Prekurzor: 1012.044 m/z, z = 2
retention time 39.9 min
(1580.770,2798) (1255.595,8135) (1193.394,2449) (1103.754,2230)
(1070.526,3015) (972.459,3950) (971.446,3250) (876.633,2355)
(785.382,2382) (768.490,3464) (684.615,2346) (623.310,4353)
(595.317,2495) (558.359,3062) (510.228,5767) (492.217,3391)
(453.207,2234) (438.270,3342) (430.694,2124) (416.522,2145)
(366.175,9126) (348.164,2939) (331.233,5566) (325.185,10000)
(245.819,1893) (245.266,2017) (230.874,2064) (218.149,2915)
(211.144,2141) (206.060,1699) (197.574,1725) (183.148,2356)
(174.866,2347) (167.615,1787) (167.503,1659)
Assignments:
218.149 y2+ +AK
331.233 y3+ +L
558.359 y5+ +NI
768.490 y7+ +PI
366.175 b3+ +DLH
453.207 b4+ +S
510.228 b5+ +G
623.310 b6+ +L
971.446 b10+
1070.526 b11+ +V
1255.595 b13+ +AN
348.164 b3-H2O+
492.217 b5-H2O+
595.317 a6+
183.148 internal PI-CO
211.144 internal PI
325.185 internal NPI
438.270 internal PINI
Possible sequences:
1) DLHSGLYGGAVANPINILAK (near certain)
PTMs: none
Theoretical neutral mass: 2022.0898 Da
Intensity explained: 67%
Backbone bonds with an ion: 10 of 19
Species: Flavobacterium johnsoniae
Precursor neutral mass: 2022.073 Da
Order taken from the database: D1-H3, Y7-A10, A12-N13, P14-I15, N16-I17, A19-K20

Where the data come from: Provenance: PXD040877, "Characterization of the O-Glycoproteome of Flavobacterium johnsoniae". The biological source of the sample is Flavobacterium johnsoniae UW101. Experimental condition: strain: UW101; material: soluble fraction; extract: SDS-PAGE gel bands, trypsin digest. Cleavage enzyme: trypsin. Acquisition was done on Orbitrap Fusion Lumos.